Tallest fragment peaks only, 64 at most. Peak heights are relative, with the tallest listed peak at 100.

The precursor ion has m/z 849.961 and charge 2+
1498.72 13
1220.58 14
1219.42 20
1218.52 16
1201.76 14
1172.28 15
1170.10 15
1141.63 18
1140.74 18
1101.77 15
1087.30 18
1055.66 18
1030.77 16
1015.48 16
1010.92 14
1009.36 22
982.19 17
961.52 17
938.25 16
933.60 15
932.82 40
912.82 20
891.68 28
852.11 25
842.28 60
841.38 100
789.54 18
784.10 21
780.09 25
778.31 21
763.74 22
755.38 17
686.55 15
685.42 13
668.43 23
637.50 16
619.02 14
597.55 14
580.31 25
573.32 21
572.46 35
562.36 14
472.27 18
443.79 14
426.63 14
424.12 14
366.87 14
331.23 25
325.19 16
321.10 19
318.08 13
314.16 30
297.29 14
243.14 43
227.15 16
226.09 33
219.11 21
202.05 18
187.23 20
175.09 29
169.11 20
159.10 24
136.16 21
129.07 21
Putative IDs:
1) NQALQELISELERR [99%]
PTMs: none
Cleavages seen: 7 of 13
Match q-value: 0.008
Source protein: E3 ubiquitin-protein ligase TRIM21 (Trim21, Q62191)
Residues: 226-239
Organism: Mus musculus
Precursor neutral mass: 1697.907 Da
Order taken from the database: N1-Q2, L4-E6, S9-E10, L11-E12
Matched peaks:
precursor-18^2 841.38
b2 243.14
b2-17 226.09
b3 314.16
y1 175.09
y2 331.23
y4 573.32
y6 789.54
y8 1015.48
y5-17 685.42

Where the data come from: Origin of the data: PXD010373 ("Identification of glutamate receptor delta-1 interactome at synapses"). The origin of the sample is Mus musculus. Experimental condition: strain: Swiss; material: brain synaptic membrane fraction; time: postnatal day 15; extract: immunoprecipitation, on-bead tryptic digest. The digesting enzyme was trypsin. Tandem mass spectra were obtained on Orbitrap Fusion Lumos by means of HCD fragmentation. Expect fragment mass errors of up to 0.5 m/z.